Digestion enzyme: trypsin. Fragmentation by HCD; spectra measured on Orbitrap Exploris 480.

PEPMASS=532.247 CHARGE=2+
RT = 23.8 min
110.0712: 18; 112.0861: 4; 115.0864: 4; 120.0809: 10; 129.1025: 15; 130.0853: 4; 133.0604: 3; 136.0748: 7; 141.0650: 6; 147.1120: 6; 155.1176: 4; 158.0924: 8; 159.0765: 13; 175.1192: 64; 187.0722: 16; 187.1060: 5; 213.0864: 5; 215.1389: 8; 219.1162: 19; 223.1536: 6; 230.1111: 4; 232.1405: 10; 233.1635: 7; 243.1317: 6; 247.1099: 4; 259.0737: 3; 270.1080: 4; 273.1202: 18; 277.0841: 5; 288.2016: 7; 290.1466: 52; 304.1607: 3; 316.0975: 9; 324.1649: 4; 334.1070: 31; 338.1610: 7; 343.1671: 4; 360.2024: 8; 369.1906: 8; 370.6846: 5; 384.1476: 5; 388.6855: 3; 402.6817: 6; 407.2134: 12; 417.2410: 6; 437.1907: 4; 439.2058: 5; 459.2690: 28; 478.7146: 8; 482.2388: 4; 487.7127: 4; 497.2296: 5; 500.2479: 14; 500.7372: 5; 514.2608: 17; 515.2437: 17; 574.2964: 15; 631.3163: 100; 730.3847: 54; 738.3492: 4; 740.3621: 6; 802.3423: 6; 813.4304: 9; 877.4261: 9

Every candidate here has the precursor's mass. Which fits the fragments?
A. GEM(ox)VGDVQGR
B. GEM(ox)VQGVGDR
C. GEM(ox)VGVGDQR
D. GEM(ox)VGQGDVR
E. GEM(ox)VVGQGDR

A, i.e. GEM(ox)VGDVQGR. Matched b and y ions: 10 for A, 8 for B, 8 for C, 8 for D and 8 for E.

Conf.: confident
Fragment annotation: y(1) = 175.1192 | y(2) = 232.1405 | y(3) = 360.2024 | y(4) = 459.2690 | y(5) = 574.2964 | y(6) = 631.3163 | y(7) = 730.3847 | y(8) = 877.4261 | b(2) = 187.0722 | b(3) = 334.1070 | y(1)-NH3 = 158.0924 | b(3)-CH4SO = 270.1080 | b(3)-H2O = 316.0975 | a(2) = 159.0765 | precursor-CH4SO++ = 500.2479 | internal M(ox)V-CO = 219.1162 | internal M(ox)V = 247.1099 | internal EM(ox)-H2O = 259.0737 | internal EM(ox) = 277.0841 | R-NH3 immonium = 112.0861